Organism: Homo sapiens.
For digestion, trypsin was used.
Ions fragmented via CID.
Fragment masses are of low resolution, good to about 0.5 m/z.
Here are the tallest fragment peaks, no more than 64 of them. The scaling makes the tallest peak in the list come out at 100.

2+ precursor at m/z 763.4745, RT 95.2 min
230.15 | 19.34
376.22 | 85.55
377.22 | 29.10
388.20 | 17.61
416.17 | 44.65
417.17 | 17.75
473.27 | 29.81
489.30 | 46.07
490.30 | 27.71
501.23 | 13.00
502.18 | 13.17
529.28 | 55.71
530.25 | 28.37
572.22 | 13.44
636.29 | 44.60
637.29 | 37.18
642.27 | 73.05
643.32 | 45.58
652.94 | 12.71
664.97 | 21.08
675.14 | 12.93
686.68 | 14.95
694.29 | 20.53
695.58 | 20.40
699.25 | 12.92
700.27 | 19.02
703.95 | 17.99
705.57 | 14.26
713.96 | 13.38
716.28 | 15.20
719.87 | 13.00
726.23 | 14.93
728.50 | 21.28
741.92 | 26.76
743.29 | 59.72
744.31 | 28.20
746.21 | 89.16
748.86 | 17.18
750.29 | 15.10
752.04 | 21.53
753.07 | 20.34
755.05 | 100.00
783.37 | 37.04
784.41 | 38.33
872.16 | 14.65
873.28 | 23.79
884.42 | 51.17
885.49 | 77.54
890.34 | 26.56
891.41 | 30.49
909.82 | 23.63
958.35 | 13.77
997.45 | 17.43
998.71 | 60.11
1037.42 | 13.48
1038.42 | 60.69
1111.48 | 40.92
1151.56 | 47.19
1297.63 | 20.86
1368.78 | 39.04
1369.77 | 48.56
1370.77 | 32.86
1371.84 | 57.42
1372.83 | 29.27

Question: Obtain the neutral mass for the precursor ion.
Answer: Neutral mass = 2 × (m/z − 1.00728) = 1524.934 Da.

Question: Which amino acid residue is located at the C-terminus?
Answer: K (lysine).

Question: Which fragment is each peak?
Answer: 376.22 is y1, 489.30 is y2, 636.29 is y3, 783.37 is y4, 884.42 is y5, 997.45 is y6, 416.17 is b2, 529.28 is b3, 642.27 is b4, 743.29 is b5, 890.34 is b6, 1037.42 is b7, 388.20 is a2, 501.23 is a3, 377.22 is y1 M+1, 417.17 is b2 M+1, 744.31 is b5 M+1

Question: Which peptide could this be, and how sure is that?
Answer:
#1 (tmt)-GELLTFFLK(tmt) [99%]

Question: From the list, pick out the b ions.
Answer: b2, b3, b4, b5, b6 and b7.

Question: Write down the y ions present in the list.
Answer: y1, y2, y3, y4, y5 and y6.